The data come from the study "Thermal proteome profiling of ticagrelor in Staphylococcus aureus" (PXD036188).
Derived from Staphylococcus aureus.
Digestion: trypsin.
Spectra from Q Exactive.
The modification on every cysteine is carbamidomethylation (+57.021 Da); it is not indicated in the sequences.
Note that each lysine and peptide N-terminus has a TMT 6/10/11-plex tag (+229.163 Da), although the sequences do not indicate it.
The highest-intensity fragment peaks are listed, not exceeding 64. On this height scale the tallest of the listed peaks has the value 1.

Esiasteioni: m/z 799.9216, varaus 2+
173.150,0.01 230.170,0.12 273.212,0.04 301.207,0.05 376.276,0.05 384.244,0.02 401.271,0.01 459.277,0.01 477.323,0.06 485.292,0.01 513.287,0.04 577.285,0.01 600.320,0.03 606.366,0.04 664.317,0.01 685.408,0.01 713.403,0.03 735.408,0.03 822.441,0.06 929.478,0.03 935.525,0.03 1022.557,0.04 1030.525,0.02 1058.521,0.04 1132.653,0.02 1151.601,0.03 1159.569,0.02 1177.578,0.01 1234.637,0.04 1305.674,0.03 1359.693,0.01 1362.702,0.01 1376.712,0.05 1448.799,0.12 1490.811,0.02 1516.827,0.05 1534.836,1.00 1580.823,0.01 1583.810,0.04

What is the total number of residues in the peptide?
A total of 10 residues.

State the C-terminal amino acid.
Lysine, K.

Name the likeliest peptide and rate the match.
#1 AM[Oxidation]ESLSEETK | secure, 99%

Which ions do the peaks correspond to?
tag ion (230.170) | a1 (273.212) | b1 (301.207) | y1 (376.276) | b2-CH4SO (384.244) | y2 (477.323) | b3-CH4SO (513.287) | b3 (577.285) | b4-CH4SO (600.320) | y3 (606.366) | b4 (664.317) | b5-CH4SO (713.403) | y4 (735.408) | y5 (822.441) | b7-CH4SO (929.478) | y6 (935.525) | y7 (1022.557) | b8-CH4SO (1058.521) | y8 (1151.601) | b9-CH4SO (1159.569) | y9-CH4SO (1234.637)

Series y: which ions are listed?
y1, y2, y3, y4, y5, y6, y7 and y8.

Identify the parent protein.
MntC (mntC, Q8VQS9), residues 265 to 274; it is shared, with other genes numbering 3.

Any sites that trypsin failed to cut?
There are none.

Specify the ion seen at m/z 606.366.
Peak m/z 606.366 -> y3: the last 3 residues (ETK), charge 1+.